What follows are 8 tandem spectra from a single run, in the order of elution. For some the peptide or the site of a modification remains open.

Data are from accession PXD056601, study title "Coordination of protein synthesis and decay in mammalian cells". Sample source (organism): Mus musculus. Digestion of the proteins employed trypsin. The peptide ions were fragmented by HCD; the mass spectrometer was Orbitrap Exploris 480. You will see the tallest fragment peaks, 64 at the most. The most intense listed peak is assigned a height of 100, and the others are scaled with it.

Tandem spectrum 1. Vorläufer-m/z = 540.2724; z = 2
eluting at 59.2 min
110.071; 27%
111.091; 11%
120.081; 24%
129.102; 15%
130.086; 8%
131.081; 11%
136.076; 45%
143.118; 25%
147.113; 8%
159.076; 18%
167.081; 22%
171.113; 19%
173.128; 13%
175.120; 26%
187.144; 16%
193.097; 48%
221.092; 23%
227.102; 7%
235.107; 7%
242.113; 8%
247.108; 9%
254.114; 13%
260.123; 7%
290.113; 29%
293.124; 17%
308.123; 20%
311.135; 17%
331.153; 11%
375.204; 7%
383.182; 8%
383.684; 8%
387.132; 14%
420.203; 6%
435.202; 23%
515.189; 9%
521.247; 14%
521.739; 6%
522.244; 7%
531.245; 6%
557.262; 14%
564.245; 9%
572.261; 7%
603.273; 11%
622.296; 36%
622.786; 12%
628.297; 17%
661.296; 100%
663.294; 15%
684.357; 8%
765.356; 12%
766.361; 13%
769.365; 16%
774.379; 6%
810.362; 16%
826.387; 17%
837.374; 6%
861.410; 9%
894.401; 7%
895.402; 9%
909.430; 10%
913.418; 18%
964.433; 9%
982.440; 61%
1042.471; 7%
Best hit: AVVFSEDGQK
Match confidence: 0.90
Molecular formula: C47H74N12O17
Theoretical neutral mass: 1078.5295 Da
Measured neutral mass: 1078.530 Da
Order taken from the database: A1-V2, S5-Q9
Labelled peaks: 147.113 y1, 663.294 y6, 810.362 y7, 909.430 y8, 171.113 b2, 129.102 y1-H2O, 130.086 y1-NH3, 143.118 a2, 120.081 imm(F)
Another precursor seems to contribute: TGTITTFEHAHNMR [z=3] - 159.076 b2, 175.120 y1, 260.123 b3, 420.203 y3, 557.262 y4, 628.297 y5, 765.356 y6, 894.401 y7

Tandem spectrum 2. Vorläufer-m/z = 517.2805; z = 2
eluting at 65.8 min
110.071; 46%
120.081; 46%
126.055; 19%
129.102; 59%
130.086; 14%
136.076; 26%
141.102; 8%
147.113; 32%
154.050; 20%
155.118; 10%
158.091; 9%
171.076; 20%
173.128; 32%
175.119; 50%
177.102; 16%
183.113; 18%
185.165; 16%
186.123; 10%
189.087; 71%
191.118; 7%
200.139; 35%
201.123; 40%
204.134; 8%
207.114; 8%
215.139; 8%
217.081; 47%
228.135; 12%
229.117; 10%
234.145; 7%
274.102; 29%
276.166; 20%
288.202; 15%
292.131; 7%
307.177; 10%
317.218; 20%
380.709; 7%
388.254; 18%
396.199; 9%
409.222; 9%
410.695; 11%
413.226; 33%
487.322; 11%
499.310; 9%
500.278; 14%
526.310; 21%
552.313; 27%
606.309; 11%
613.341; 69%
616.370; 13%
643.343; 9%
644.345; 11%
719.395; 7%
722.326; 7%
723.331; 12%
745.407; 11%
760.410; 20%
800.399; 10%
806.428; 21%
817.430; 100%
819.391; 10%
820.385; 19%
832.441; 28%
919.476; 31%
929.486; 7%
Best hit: LSSEEVAGLK picked at isotope +1
Match confidence: 0.90
Molecular formula: C44H77N11O17
Theoretical neutral mass: 1031.5499 Da
Measured neutral mass: 1032.546 Da (M+1 peak)
Order taken from the database: G8-L9
Labelled peaks: 147.113 y1, 317.218 y3, 388.254 y4, 487.322 y5, 616.370 y6, 745.407 y7, 832.441 y8, 919.476 y9, 201.123 b2, 129.102 y1-H2O, 130.086 y1-NH3, 183.113 b2-H2O, 173.128 a2

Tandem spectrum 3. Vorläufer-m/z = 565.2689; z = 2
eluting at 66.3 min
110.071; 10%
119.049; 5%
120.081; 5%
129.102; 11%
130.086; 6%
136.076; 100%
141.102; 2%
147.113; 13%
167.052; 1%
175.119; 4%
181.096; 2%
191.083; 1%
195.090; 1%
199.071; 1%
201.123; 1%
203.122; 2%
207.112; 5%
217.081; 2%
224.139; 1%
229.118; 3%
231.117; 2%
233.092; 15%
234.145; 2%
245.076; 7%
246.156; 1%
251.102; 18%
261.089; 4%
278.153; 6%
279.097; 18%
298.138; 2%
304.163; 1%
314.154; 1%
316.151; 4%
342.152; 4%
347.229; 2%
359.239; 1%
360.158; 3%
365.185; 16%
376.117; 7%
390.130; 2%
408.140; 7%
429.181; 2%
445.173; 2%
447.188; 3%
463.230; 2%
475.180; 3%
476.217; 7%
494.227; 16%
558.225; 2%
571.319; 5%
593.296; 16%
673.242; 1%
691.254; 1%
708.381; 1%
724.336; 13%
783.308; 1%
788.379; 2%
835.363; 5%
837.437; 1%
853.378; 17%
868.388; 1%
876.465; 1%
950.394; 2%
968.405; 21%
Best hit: FGHYYDLSK
Match confidence: 0.99
Molecular formula: C54H72N12O15
Theoretical neutral mass: 1128.5240 Da
Measured neutral mass: 1128.523 Da
Order taken from the database: F1-G2, Y4-D6
Labelled peaks: 147.113 y1, 234.145 y2, 347.229 y3, 788.379 y6, 463.230 y7++, 342.152 b3, 783.308 b6, 129.102 y1-H2O, 130.086 y1-NH3, 298.138 DLS-H2O internal, 316.151 DLS internal, 110.071 imm(H), 120.081 imm(F), 136.076 imm(Y)
Another precursor seems to contribute: YDEMVESMK [z=2] - 278.153 y2, 279.097 b2, 365.185 y3, 408.140 b3, 494.227 y4, 593.296 y5, 724.336 y6, 853.378 y7, 968.405 y8

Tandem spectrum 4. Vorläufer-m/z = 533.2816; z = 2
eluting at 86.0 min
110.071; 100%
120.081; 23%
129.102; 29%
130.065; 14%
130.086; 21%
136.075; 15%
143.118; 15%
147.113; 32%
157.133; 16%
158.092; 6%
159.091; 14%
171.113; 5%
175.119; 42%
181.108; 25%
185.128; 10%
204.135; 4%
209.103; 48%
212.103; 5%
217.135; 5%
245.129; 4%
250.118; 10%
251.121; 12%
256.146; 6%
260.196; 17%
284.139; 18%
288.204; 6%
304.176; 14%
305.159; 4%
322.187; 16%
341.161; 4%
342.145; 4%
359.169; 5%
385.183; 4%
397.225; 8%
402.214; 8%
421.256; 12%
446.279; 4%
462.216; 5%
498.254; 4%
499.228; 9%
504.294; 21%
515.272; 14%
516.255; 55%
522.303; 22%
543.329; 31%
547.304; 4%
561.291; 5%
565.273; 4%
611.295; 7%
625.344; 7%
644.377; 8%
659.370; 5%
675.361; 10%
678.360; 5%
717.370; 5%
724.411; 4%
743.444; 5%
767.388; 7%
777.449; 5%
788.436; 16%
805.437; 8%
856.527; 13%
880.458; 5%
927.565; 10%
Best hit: NYLQVC(+57.02)LR
Match confidence: 0.90
Molecular formula: C46H76N14O13S
Theoretical neutral mass: 1064.5437 Da
Measured neutral mass: 1064.549 Da
Order taken from the database: N1-Y2, V5-C6
Labelled peaks: 175.119 y1, 288.204 y2, 547.304 y4, 675.361 y5, 788.436 y6, 158.092 y1-NH3, 250.118 a2, 136.075 imm(Y)
Another precursor seems to contribute: HALVTPWLK [z=2] - 147.113 y1, 209.103 b2, 260.196 y2, 322.187 b3, 421.256 b4, 446.279 y3, 522.303 b5, 543.329 y4, 644.377 y5, 743.444 y6, 805.437 b7, 856.527 y7, 927.565 y8

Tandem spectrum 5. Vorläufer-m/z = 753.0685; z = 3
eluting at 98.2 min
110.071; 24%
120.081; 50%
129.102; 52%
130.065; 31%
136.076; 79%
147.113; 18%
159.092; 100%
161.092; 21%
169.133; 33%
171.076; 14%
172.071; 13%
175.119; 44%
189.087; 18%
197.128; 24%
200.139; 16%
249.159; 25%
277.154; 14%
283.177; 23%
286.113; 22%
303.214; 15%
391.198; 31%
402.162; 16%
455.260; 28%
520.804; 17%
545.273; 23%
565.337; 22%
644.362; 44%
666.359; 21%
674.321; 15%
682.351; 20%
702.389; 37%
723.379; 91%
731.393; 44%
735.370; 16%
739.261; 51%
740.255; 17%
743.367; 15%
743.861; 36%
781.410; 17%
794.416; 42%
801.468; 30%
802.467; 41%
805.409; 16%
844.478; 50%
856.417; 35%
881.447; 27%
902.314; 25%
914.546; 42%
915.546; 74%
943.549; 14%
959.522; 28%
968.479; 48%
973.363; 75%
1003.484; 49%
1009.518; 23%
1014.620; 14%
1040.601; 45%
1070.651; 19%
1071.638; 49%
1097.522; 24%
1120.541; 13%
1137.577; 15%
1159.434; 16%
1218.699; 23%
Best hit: EEPPKELPPAEPVLSPLEGTK
Match confidence: 0.90
Molecular formula: C102H165N23O34
Theoretical neutral mass: 2256.1889 Da
Measured neutral mass: 2256.184 Da
Order taken from the database: E1-E11, P16-T20
Labelled peaks: 147.113 y1, 644.362 y6, 731.393 y7, 844.478 y8, 943.549 y9, 1040.601 y10, 520.804 y10++, 129.102 y1-H2O, 805.409 b7-H2O
Another precursor seems to contribute: YLNIFGESQPNPK [z=2] - 277.154 b2, 391.198 b3, 455.260 y4, 856.417 y8, 1003.484 y9

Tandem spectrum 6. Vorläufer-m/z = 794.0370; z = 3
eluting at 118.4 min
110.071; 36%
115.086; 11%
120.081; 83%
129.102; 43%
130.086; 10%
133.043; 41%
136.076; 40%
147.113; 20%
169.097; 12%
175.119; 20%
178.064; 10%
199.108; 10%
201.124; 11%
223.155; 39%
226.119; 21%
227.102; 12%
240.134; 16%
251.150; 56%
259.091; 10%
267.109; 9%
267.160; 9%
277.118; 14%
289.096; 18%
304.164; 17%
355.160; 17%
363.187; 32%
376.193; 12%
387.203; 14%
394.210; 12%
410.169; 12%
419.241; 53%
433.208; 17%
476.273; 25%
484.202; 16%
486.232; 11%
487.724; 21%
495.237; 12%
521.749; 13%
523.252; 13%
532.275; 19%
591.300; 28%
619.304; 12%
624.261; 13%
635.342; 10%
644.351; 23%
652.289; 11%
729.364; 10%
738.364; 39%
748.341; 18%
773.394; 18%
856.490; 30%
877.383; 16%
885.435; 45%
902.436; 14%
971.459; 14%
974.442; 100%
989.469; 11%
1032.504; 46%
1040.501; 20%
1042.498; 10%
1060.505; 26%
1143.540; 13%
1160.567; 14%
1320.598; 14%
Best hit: HIPAPQEESAC(+57.02)QFFFDLSEK
Match confidence: 0.99
Molecular formula: C107H154N26O34S
Theoretical neutral mass: 2379.0841 Da
Measured neutral mass: 2379.089 Da
Order taken from the database: H1-I2, P3-A4, P5-Q6, S18-E19
Labelled peaks: 147.113 y1, 363.187 y3, 476.273 y4, 591.300 y5, 738.364 y6, 885.435 y7, 1032.504 y8, 1160.567 y9, 1320.598 y10, 251.150 b2, 419.241 b4, 644.351 b6, 773.394 b7, 387.203 b7++, 902.436 b8, 989.469 b9, 495.237 b9++, 1060.505 b10, 748.341 b13++, 129.102 y1-H2O, 130.086 y1-NH3, 1143.540 y9-NH3, 652.289 y10-NH3++, 971.459 b9-H2O, 486.232 b9-H2O++, 1042.498 b10-H2O, 521.749 b10-H2O++, 223.155 a2, 169.097 PA internal, 201.124 LS internal, 226.119 PQ internal, 259.091 EE internal, 289.096 C(+57.02)Q internal, 355.160 PQE internal, 394.210 PAPQ internal, 410.169 FFD internal, 484.202 PQEE internal, 523.252 FFDL internal, 110.071 imm(H), 120.081 imm(F), 133.043 imm(C(cam))

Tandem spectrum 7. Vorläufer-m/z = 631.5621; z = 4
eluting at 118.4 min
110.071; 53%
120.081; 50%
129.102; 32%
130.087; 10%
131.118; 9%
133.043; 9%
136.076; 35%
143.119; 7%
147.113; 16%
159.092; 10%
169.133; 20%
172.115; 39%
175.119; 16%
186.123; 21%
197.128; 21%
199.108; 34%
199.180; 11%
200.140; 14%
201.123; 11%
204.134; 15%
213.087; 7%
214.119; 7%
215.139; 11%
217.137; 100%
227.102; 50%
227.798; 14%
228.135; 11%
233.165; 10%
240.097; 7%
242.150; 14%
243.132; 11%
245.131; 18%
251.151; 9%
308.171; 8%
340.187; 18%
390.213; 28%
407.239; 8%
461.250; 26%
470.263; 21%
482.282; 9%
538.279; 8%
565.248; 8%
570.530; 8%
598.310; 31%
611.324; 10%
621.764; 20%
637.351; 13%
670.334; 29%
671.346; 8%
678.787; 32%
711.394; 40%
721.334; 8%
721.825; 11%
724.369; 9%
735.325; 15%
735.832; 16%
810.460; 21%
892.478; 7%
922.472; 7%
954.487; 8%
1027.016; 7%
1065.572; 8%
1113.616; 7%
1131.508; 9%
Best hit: MLPELFQC(+57.02)HGSADNLVLHAWGK
Match confidence: 0.90
Molecular formula: C113H171N31O31S2
Theoretical neutral mass: 2522.2199 Da
Measured neutral mass: 2522.219 Da
Order taken from the database: M1-L2, P3-E4, L5-L15
Labelled peaks: 147.113 y1, 204.134 y2, 390.213 y3, 461.250 y4, 598.310 y5, 711.394 y6, 810.460 y7, 1027.016 y18++, 570.530 y20++++, 245.131 b2, 129.102 y1-H2O, 130.087 y1-NH3, 186.123 y2-H2O, 217.137 a2, 340.187 LPE internal, 110.071 imm(H), 120.081 imm(F), 133.043 imm(C(cam)), 159.092 imm(W)

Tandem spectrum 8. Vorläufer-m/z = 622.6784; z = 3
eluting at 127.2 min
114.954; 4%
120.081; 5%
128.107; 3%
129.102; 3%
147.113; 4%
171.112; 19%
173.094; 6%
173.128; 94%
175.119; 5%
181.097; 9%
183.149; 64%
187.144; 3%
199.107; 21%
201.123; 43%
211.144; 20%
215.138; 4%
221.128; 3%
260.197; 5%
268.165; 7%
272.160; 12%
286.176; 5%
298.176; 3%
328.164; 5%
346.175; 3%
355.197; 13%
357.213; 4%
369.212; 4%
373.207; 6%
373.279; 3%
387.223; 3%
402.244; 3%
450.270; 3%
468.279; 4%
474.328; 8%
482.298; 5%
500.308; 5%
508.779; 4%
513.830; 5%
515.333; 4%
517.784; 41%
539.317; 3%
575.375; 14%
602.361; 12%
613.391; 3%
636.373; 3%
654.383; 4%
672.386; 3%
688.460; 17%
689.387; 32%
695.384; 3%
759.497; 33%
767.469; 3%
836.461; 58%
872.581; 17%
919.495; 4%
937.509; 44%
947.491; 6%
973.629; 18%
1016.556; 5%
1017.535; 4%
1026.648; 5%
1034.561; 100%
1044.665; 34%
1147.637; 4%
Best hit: ISENLMEIIKPYFLR
Match confidence: 0.60
Measured neutral mass: 1865.013 Da
Labelled peaks: 175.119 y1, 695.384 y5, 201.123 b2, 173.128 a2, 120.081 imm(F)
Another precursor seems to contribute: SIATLAITTLLK [z=2] - 147.113 y1, 260.197 y2, 272.160 b3, 373.207 b4, 373.279 y3, 474.328 y4, 575.375 y5, 688.460 y6, 759.497 y7, 872.581 y8, 973.629 y9, 1044.665 y10